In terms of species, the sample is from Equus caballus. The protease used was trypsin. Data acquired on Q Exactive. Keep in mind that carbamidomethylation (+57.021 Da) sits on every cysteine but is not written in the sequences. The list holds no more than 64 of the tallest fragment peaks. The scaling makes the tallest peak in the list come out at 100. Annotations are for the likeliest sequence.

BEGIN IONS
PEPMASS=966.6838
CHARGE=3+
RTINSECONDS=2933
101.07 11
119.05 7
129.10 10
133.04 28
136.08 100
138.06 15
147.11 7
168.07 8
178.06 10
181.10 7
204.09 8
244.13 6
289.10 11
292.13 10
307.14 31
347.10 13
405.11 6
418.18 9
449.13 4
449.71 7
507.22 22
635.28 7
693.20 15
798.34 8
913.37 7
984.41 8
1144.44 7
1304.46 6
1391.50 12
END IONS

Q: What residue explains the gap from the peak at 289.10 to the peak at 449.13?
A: The interval measures 160.03 and matches cysteine (C) with carbamidomethylation, residue mass 160.03.

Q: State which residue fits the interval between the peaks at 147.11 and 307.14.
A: The interval measures 160.03 and matches cysteine (C) with carbamidomethylation, residue mass 160.03.

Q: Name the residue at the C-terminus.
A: K, that is, lysine.

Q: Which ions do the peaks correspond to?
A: 147.11 [y1], 307.14 [y2], 507.22 [y4], 635.28 [y5], 798.34 [y6], 913.37 [y7], 984.41 [y8], 1144.44 [y9], 1304.46 [y10], 1391.50 [y11], 289.10 [b2], 449.13 [b3], 693.20 [b5], 129.10 [y1-H2O], 418.18 [y3-H2O], 133.04 [a1], 292.13 [internal YQ], 347.10 [internal CAD], 405.11 [internal CDE], 101.07 [Q immonium], 136.08 [Y immonium]

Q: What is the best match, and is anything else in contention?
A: CQCDELCSYYQSCCADYQAECK
Assignment confidence: high
Runners-up: none found

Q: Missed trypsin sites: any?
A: No.

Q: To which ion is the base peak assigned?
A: Peak m/z 136.08 -> Y immonium: the immonium ion of tyrosine.